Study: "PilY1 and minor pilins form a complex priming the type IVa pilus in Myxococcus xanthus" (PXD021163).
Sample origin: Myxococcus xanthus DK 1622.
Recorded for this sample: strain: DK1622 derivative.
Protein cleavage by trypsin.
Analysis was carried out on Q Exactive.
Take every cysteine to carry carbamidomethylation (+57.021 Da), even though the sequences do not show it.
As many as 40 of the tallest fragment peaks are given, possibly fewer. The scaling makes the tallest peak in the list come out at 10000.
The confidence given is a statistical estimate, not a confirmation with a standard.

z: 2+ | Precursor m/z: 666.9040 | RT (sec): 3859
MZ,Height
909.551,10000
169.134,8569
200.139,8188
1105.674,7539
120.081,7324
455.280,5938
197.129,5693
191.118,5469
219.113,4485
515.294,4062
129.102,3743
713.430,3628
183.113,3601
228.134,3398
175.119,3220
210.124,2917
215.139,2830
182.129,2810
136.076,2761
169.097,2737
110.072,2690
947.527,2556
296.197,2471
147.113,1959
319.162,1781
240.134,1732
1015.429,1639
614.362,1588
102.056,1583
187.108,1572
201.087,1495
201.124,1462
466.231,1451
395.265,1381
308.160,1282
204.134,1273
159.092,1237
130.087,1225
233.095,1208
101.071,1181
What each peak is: y1 +R at 175.12, y5 at 515.29, y6 +V at 614.36, y7 +V at 713.43, y9 +PV at 909.55, y9++ at 455.28, y11 +PV at 1105.67, b2 +QV at 228.13, b2-H2O at 210.12, b3-NH3 at 308.16, a1 at 101.07, a2 at 200.14, internal SV-H2O at 169.10, internal VP-CO at 169.13, internal SV at 187.11, internal VP at 197.13, internal VPV at 296.20, internal VPVV at 395.27
Sequence: QVPVPVVVPGSVR (confidence 99%)
Theoretical neutral mass: 1331.7925 Da
Error: +0.7 ppm
Bond coverage: 6 of 12
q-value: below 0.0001